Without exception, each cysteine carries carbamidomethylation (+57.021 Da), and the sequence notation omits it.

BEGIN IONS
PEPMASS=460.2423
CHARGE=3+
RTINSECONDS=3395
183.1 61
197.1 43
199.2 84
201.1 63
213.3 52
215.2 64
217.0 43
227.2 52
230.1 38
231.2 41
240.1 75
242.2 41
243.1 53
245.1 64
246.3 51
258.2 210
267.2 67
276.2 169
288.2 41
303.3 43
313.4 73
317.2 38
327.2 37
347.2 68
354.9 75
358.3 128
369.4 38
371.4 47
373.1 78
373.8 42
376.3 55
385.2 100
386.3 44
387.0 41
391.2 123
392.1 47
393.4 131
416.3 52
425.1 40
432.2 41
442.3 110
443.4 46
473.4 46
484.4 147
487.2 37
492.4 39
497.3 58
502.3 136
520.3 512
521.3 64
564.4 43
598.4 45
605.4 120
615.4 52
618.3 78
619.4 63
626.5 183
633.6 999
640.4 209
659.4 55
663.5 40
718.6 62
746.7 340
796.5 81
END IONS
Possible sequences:
1) KEDFLLLEDEK (0.99)
Molecular formula: C62H99N13O22 | Precursor error: +1.7 ppm | Matched intensity: 40% | Bonds covered: 3 of 10 | Protein: G2 and S phase-expressed protein 1 (Gtse1, Q8R080) | Residues: 7-17 | Observed mass: 1377.705 Da | Residues the ladder does not order: K1-E2, D3-E8, E10-K11
Peaks accounted for: y5 or b5 (633.6), y4 or b4 (520.3), b6 or y6 (746.7), b2 (258.2), y2 (276.2), b4-H2O or y4-H2O (502.3), y3 (391.2)

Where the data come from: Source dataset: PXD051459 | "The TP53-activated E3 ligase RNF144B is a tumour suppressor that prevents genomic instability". Sample origin: Mus musculus. The sample: material: oncogene-expressing (E1A, HRas G12V) mouse embryonic fibroblasts; genotype: Rnf144b knockdown (shRNA); medium: DMEM with 10% FBS. The proteins were cleaved with trypsin. Acquired on Orbitrap Eclipse with HCD. Fragments were measured at unit resolution, so match them within 0.5 m/z.